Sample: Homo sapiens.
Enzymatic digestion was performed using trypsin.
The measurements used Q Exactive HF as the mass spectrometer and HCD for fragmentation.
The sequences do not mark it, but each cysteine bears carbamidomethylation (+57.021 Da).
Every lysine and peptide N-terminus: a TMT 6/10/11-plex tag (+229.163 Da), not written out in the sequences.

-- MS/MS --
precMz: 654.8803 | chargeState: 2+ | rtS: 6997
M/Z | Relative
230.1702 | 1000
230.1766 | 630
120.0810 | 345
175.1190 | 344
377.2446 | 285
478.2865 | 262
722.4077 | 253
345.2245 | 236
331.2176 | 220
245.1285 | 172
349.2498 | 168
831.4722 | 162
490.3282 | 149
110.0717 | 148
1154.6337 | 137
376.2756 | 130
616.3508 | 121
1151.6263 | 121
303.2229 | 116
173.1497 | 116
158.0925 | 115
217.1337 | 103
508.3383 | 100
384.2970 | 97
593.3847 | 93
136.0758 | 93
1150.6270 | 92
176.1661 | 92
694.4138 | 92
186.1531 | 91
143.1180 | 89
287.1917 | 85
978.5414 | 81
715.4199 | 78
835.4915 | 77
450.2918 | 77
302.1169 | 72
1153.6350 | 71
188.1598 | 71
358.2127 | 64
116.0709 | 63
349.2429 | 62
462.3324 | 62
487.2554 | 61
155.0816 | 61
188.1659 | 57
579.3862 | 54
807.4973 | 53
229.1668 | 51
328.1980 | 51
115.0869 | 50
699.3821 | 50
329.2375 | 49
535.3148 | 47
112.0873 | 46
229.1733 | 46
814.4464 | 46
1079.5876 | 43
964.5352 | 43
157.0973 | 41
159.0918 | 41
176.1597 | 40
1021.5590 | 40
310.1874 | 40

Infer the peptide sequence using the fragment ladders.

Given a precursor m/z of 654.8803 and a charge of 2+, the neutral mass equals 1307.746 Da.

y ions in order from the C-terminus, measured from water plus a proton (19.018):
y1 175.1190: +156.1012 = R
y3 345.2245: +170.1055 = a gap that may be A + V, or G + L/I (this step gives no order)
y? 831.4722: +486.2477 = residues left unassigned
y? 978.5414: +147.0692 = F
Spacing between the final y ion and MH+: 330.21 = T with the terminal +229.16

The b-ion series, read from the N-terminus, with a start of 1.007 (one proton):
b1 331.2176: +330.2103 = T with the terminal +229.16
b2 478.2865: +147.0689 = F
b4 722.4077: +244.1212 = a gap that may be F + P, or L/I + M (this step gives no order)
b5 835.4915: +113.0838 = L/I
b6 964.5352: +129.0437 = E
b7 1021.5590: +57.0238 = G
Delta (MH+ - H2O - last b): 269.18 = a gap that may be L/I + R (this step gives no order)

b 1021.5590 plus y 175.1190 differs from the neutral mass plus two protons by 113.08 = L/I

Together the steps give TF[244.1212 Da]LEGLR, with each open stretch written as its mass. L is written for L/I.

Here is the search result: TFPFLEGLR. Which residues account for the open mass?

PF weighs 244.121, for the gap of 244.1212.
Whole peptide: calculated 1307.744 Da, measured 1307.746.

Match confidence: 99%
Marked peaks: 112.0873 (imm(R-NH3)), 120.0810 (imm(F)), 158.0925 (y1-NH3), 175.1190 (y1), 230.1702 (tag ion), 303.2229 (a1), 328.1980 (y3-NH3), 331.2176 (b1), 345.2245 (y3), 358.2127 (PFL internal), 450.2918 (a2), 478.2865 (b2), 487.2554 (PFLE internal), 694.4138 (a4), 722.4077 (b4), 807.4973 (a5), 814.4464 (y7-NH3), 831.4722 (y7), 835.4915 (b5), 964.5352 (b6), 978.5414 (y8), 1021.5590 (b7)